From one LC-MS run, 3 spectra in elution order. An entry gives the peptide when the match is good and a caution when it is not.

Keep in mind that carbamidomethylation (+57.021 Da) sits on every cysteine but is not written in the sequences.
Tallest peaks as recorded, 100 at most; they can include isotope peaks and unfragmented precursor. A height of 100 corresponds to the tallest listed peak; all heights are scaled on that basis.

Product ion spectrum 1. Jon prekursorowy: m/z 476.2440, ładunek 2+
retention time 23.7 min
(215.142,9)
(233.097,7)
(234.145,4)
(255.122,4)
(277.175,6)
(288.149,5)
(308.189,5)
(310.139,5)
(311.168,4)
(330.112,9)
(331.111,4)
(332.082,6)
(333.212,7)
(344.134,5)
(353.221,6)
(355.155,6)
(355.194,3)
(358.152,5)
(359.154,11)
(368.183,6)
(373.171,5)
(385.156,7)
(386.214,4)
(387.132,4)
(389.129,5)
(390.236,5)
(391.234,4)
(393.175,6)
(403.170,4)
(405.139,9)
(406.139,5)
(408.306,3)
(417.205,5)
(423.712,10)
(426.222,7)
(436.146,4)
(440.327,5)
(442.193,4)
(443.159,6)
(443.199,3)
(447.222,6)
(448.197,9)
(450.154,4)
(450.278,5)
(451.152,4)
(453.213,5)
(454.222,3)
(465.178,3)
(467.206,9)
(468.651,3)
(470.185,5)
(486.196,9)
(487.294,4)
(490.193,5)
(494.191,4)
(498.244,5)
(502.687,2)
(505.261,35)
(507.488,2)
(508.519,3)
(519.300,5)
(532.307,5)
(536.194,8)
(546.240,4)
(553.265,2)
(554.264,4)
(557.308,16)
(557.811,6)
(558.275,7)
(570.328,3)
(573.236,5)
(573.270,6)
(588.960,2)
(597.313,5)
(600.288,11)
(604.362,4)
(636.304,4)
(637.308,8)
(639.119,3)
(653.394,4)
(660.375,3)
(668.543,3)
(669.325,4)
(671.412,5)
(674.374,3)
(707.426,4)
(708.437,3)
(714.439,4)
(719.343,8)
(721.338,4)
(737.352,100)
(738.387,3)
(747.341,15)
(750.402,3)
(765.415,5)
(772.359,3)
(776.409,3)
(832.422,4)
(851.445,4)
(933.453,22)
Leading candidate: TLTMN(+0.98)GVSK
Assignment confidence: confident
Chemical formula: C39H70N10O15S; Source protein: Aminotransferase (CCNA_01603, A0A0H3C8I0); Residues: 231-239; Precursor neutral mass: 950.473 Da; Residues whose order the peaks leave open: T1-L2, S8-K9
Fragment assignments: 215.14: b2 | 234.15: y2 | 310.14: y6-NH3^2+ | 333.21: y3 | 359.15: internal-N(+0.98)GVS | 390.24: y4 | 417.21: y8-NH3^2+ | 447.22: b4 | 505.26: y5 | 636.30: y6 | 719.34: y7-H2O | 737.35: y7 | 832.42: y8-H2O

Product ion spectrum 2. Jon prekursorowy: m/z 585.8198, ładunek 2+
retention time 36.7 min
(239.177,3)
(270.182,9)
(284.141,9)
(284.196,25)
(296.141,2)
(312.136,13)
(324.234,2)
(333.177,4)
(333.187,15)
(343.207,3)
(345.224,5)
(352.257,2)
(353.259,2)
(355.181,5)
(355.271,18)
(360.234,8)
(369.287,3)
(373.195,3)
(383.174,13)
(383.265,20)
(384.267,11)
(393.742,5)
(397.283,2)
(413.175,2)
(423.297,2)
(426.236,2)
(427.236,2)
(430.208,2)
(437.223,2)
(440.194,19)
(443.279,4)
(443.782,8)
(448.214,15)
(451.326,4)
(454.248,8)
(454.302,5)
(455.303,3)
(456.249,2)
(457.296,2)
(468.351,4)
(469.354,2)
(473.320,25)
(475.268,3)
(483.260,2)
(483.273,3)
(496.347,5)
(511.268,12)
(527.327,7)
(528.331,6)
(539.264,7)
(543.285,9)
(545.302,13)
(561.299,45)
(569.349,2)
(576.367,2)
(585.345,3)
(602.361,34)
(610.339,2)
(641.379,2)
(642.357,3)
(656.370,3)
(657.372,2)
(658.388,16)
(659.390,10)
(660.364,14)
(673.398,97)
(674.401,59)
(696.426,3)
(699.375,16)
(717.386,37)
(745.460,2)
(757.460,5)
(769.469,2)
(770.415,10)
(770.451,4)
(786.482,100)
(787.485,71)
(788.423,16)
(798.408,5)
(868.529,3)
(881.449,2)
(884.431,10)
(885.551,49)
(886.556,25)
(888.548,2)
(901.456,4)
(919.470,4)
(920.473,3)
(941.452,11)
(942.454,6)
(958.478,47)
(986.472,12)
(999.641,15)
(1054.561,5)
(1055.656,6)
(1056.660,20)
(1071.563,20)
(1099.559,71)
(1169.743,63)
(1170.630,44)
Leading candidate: no reliable match
Precursor neutral mass: 1169.625 Da

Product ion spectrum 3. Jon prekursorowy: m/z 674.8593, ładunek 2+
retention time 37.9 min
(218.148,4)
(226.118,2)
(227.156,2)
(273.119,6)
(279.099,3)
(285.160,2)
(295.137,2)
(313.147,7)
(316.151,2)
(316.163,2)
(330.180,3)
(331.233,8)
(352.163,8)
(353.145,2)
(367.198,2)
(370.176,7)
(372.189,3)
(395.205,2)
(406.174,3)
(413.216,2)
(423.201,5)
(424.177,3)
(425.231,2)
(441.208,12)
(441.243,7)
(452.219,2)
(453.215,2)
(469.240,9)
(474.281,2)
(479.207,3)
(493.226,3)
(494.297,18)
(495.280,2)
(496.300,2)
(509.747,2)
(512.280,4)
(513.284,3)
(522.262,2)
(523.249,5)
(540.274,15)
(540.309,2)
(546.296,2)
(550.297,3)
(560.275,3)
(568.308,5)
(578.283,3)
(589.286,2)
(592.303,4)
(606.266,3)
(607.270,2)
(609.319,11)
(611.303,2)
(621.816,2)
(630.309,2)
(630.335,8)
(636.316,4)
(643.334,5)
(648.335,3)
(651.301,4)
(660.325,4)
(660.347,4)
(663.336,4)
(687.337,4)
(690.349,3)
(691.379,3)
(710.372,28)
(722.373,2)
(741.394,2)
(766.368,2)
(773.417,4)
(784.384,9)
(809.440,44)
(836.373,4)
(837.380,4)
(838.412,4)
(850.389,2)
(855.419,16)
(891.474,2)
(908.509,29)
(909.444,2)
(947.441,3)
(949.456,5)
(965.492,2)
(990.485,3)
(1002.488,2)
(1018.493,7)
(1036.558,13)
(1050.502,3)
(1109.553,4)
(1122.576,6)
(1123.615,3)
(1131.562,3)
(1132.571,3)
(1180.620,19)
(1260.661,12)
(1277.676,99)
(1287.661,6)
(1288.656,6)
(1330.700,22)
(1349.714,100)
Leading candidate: APGSQVVTDYLAK
Assignment confidence: confident
Chemical formula: C60H97N15O20; Source protein: Aconitate hydratase (acnA, A0A0H3CE29); Residues: 471-483; Precursor neutral mass: 1347.704 Da; Residues whose order the peaks leave open: A12-K13
Fragment assignments: 218.15: y2 | 226.12: b3 | 273.12: internal-GSQ | 279.10: internal-DY | 295.14: b4-H2O | 313.15: b4 | 316.15: internal-VTD | 331.23: y3 | 372.19: internal-GSQV | 413.22: a5 | 423.20: b5-H2O | 424.18: b5-NH3 | 441.21: b5 | 469.24: internal-PGSQV | 493.23: internal-TDYL | 494.30: y4 | 512.28: a6 | 522.26: b6-H2O | 523.25: b6-NH3 | 540.27: b6 | 568.31: internal-PGSQVV | 592.30: y5-NH3 | 609.32: y5 | 630.34: y12-H2O^2+ | 710.37: y6 | 722.37: b8-H2O | 809.44: y7 | 855.42: b9 | 891.47: y8-NH3 | 908.51: y8 | 990.49: a10 | 1018.49: b10 | 1036.56: y9 | 1123.62: y10 | 1131.56: b11 | 1132.57: b11 iso1 | 1180.62: y11 | 1260.66: y12-NH3 | 1277.68: y12

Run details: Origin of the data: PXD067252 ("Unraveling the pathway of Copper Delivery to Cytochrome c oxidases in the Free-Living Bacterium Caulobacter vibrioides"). The sample under study is from Caulobacter vibrioides NA1000. The sample: strain: NA1000; material: whole cells. Proteins were cut into peptides with trypsin. Measurements were performed with timsTOF Pro as the instrument.